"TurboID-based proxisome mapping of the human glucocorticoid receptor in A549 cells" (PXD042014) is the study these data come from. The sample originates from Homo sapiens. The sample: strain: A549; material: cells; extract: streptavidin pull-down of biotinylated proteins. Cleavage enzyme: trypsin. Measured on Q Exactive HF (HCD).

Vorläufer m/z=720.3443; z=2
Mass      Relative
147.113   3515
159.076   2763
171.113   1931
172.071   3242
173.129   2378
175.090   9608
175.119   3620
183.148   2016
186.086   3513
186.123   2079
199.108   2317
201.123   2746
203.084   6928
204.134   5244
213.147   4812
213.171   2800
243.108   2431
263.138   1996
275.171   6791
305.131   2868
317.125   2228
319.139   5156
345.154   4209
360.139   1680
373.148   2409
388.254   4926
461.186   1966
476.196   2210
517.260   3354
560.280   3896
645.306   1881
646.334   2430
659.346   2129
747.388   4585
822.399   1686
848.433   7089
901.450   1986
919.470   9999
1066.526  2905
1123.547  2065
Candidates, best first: {"MANGFATTEELAGK": "99%"}
Mods: none
Formula: C61H98N16O22S
Matched intensity: 63%
Cleavages seen: 11 of 13
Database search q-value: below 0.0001
Source protein: Histone-lysine N-methyltransferase 2C (KMT2C, Q8NEZ4)
Position in protein: 3916-3929
Species: Homo sapiens
Measured neutral mass: 1438.674 Da
Order not shown by the fragments: M1-A2
Identified fragments: 147.113 = y1; 172.071 = int NG; 175.090 = a2; 186.086 = int AN; 186.123 = y2-H2O; 203.084 = b2; 204.134 = y2; 243.108 = int ANG; 275.171 = y3; 317.125 = b3; 319.139 = int NGF; 360.139 = int TEE; 388.254 = y4; 461.186 = int TTEE; 646.334 = y6; 747.388 = y7; 848.433 = y8; 901.450 = y9-H2O; 919.470 = y9; 1066.526 = y10; 1123.547 = y11